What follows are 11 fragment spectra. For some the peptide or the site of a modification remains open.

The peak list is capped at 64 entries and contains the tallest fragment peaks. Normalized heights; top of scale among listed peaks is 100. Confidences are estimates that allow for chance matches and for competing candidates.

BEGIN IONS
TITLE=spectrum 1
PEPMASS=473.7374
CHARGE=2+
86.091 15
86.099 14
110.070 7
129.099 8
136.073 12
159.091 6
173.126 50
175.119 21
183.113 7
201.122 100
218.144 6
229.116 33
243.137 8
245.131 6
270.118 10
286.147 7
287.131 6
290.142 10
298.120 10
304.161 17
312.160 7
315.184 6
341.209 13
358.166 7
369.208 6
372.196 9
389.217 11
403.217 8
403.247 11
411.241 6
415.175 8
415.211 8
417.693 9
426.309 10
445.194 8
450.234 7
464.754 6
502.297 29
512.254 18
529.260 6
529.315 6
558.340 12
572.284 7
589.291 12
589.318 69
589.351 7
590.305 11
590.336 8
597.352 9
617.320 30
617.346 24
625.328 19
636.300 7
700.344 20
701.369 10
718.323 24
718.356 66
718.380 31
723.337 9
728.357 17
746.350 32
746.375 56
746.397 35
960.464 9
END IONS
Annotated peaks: 175.12 y1+ | 304.16 y2+ | 589.32 y4+ | 718.36 y5+ | 229.12 b2+ | 358.17 b3+ | 286.15 y2-H2O+ | 287.13 y2-NH3+ | 572.28 y4-NH3+ | 700.34 y5-H2O+ | 201.12 a2+ | 86.10 immonium L/I | 159.09 immonium W
Match: DLEWVER (confidence 50%)

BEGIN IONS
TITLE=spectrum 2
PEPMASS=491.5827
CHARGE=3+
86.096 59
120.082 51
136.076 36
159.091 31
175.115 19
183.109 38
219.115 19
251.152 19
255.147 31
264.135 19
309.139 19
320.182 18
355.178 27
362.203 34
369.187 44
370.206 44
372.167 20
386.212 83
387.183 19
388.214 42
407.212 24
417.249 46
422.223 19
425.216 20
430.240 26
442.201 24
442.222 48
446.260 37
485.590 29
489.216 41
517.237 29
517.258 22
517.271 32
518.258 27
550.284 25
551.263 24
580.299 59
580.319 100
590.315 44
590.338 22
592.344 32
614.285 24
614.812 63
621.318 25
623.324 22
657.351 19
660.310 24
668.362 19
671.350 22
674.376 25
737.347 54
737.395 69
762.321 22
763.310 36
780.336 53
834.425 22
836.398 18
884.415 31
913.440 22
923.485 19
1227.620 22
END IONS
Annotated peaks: -
Match: no reliable match

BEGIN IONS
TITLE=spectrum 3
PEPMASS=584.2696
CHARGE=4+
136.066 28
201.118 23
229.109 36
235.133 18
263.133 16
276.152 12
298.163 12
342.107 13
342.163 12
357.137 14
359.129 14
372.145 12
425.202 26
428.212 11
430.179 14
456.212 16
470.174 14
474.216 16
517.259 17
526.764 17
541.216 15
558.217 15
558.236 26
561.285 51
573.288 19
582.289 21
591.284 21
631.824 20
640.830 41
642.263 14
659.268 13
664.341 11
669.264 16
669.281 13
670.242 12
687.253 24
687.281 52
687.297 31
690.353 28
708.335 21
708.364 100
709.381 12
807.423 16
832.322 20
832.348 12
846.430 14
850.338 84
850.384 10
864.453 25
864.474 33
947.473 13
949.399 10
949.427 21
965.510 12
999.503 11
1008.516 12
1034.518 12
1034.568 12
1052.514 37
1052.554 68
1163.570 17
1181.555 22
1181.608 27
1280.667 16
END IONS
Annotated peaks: -
Match: unidentified

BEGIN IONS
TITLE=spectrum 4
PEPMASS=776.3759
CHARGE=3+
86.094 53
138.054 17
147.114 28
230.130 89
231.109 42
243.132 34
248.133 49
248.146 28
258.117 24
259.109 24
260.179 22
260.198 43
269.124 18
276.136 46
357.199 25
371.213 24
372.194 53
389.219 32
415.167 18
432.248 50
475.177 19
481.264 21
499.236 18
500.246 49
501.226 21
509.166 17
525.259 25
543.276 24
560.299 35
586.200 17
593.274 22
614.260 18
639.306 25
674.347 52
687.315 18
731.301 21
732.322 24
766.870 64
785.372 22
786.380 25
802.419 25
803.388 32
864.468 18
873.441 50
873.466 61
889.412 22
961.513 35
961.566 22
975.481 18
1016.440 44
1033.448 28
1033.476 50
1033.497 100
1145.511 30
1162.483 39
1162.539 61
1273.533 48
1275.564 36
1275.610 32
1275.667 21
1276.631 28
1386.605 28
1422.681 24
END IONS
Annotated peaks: -
Match: no reliable match

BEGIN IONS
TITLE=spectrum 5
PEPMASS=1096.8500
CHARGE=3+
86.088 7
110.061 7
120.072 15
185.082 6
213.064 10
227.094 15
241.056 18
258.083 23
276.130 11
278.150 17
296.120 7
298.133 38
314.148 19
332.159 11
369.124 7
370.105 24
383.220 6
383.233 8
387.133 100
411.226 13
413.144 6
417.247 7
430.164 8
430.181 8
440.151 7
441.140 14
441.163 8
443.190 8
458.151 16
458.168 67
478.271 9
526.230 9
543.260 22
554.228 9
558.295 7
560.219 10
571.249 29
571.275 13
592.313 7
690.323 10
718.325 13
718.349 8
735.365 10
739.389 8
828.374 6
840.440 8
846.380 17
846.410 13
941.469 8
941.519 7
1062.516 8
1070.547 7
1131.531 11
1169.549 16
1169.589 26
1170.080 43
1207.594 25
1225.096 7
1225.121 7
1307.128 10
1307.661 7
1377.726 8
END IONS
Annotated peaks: -
Match: no peptide assigned

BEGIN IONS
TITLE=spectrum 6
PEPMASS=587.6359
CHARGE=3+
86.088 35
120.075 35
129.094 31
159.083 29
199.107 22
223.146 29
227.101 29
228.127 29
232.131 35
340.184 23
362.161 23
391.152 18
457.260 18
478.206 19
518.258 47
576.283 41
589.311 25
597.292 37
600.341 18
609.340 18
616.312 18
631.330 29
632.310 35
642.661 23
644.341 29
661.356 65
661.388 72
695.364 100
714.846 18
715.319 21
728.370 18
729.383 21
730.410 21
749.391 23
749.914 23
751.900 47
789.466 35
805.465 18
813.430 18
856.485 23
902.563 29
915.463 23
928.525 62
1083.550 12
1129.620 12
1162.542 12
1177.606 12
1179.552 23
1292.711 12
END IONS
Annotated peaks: 661.36 y5+ | 789.47 y6+ | 902.56 y7+ | 609.34 y9++ | 695.36 y11++ | 751.90 y12++ | 644.34 y5-NH3+ | 600.34 y9-H2O++ | 1179.55 b10-H2O+
Match: EELGDEWLKPELFR (confidence 90%)
Bond coverage: 6 of 13
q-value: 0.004
Protein match: Deoxyribose-phosphate aldolase (DERA, Q9Y315)
Protein positions: 274-287
Species: Homo sapiens

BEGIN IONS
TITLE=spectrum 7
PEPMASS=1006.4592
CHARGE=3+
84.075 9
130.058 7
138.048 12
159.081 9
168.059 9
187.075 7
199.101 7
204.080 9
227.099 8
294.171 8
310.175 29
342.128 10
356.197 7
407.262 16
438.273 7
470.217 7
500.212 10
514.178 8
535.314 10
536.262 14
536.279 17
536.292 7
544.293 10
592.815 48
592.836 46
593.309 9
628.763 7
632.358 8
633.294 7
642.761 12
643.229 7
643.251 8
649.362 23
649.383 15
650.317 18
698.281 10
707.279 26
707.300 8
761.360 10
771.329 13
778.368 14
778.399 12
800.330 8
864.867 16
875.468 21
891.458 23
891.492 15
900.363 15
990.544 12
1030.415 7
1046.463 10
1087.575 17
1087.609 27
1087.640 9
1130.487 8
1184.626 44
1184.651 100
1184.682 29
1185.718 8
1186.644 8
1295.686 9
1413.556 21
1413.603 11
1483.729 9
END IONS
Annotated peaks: -
Match: unidentified

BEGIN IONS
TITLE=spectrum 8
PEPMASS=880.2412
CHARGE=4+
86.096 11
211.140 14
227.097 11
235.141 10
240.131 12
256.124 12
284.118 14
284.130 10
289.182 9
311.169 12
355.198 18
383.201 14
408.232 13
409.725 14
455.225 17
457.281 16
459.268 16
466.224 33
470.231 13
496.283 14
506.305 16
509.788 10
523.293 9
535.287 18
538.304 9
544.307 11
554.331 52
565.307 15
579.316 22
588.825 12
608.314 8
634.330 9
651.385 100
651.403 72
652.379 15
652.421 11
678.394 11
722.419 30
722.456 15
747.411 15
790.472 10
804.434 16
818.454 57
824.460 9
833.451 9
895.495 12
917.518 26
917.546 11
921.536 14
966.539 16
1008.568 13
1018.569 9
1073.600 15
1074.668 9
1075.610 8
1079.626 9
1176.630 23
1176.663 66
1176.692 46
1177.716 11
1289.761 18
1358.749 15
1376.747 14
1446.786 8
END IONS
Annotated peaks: 289.18 y3+ | 457.28 y5+ | 554.33 y6+ | 651.39 y7+ | 722.42 y8+ | 588.83 y13++ | 1446.79 y16+ | 211.14 b2+ | 579.32 b6+ | 747.41 b8+ | 818.45 b9+ | 917.52 b10+ | 1018.57 b11+ | 1176.63 b13+ | 1376.75 b15+ | 833.45 y9-NH3+ | 1358.75 b15-H2O+ | 455.23 PASAQ internal | 86.10 immonium L/I
Match: LPPGVDPAAVTSALSPEGVLSIQAAPASAQAPPPAAAK (confidence 90%)
Bond coverage: 15 of 37
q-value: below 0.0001
Protein match: Heat shock protein beta-6 (HSPB6, O14558)
Protein positions: 123-160
Species: Homo sapiens

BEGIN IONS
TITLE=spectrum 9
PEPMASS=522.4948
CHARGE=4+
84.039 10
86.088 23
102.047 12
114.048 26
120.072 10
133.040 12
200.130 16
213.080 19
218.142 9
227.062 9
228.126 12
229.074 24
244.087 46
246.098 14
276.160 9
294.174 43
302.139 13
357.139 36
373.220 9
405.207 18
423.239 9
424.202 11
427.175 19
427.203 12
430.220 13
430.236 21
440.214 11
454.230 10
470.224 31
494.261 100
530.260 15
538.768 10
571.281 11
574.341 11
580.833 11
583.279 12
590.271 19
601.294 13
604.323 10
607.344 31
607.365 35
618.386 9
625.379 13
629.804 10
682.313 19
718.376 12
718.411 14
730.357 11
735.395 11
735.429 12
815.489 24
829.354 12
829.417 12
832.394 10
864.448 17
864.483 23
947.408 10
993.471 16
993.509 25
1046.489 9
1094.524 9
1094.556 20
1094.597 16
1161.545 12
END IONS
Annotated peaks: 430.24 y4+ | 590.27 y5+ | 832.39 y7+ | 947.41 y8+ | 1046.49 y9+ | 530.26 b5+ | 601.29 b6+ | 730.36 b7+ | 829.42 b8+ | 583.28 b6-H2O+
Match: GPFVEAEVPDVDLEC(+57.02)PDAK (confidence 90%)
Bond coverage: 9 of 18
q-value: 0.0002
Protein match: Neuroblast differentiation-associated protein AHNAK (AHNAK, Q09666)
Protein positions: 1819-1837
Species: Homo sapiens

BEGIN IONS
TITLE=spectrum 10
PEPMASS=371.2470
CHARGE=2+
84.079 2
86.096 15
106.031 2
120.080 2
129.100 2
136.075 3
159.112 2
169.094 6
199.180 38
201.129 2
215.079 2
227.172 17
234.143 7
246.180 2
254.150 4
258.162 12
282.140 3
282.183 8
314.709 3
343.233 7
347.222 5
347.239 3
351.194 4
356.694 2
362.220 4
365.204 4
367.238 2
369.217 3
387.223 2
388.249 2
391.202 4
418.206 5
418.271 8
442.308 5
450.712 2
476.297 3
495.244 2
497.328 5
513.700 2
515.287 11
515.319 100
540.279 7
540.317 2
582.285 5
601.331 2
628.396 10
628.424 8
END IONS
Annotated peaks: 234.14 y2+ | 347.22 y3+ | 418.27 y4+ | 515.32 y5+ | 258.16 y5++ | 628.40 y6+ | 314.71 y6++ | 227.17 b2+ | 129.10 y1-H2O+ | 199.18 a2+ | 169.09 PA internal | 84.08 immonium K-NH3 | 86.10 immonium L/I
Match: ILPALSK (confidence 70%)

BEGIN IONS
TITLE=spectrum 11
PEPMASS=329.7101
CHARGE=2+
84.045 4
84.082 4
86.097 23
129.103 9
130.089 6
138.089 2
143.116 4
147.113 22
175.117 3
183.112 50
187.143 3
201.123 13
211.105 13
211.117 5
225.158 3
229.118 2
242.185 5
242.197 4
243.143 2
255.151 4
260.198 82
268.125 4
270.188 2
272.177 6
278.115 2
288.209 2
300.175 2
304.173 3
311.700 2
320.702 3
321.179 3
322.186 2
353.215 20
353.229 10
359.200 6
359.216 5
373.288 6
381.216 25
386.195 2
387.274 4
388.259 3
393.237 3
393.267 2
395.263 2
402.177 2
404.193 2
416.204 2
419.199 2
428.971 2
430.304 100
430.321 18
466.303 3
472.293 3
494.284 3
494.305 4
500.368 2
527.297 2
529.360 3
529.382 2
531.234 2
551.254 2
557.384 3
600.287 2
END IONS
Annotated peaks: -
Match: none found

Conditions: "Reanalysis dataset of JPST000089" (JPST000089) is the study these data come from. Taxonomy: Homo sapiens. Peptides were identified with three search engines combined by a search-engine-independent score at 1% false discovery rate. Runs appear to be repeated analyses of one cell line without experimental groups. The protease here was trypsin. The mass spectrometer was TripleTOF 5600.